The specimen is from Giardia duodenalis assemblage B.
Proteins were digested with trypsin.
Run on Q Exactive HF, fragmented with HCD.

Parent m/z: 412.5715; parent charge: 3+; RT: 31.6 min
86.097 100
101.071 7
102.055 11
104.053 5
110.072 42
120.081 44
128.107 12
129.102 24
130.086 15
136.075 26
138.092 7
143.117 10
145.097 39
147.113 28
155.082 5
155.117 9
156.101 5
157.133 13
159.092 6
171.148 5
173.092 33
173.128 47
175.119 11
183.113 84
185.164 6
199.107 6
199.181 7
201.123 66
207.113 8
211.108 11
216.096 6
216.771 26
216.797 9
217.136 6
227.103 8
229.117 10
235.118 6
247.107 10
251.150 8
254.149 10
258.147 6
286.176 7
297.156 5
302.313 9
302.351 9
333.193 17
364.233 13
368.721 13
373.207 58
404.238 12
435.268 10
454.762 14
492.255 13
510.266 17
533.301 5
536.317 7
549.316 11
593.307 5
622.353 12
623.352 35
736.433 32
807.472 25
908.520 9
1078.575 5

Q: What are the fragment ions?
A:
| m/z | ion |
|---|---|
| 86.097 | Imm-L/I |
| 102.055 | a1 |
| 110.072 | Imm-H |
| 129.102 | y1-H2O |
| 130.086 | y1-NH3 |
| 145.097 | int(TA-CO) |
| 147.113 | y1 |
| 155.082 | int(TA-H2O) |
| 173.092 | int(TA) |
| 199.107 | int(PE-CO) |
| 201.123 | a2 |
| 211.108 | b2-H2O |
| 227.103 | int(PE) |
| 229.117 | b2 |
| 235.118 | int(HP) |
| 251.150 | int(LH) |
| 258.147 | y2-H2O |
| 286.176 | int(TAL) |
| 364.233 | int(LLH) |
| 368.721 | y6 2+ |
| 373.207 | y3 |
| 404.238 | y7 2+ |
| 435.268 | int(ALLH) |
| 454.762 | y8 2+ |
| 492.255 | y4-H2O |
| 510.266 | y4 |
| 623.352 | y5 |
| 736.433 | y6 |
| 807.472 | y7 |
| 908.520 | y8 |

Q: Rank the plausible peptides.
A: EVVTALLHPEK
Certainty: 0.99

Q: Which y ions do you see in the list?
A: y1, y3, y4, y5, y6, y7 and y8.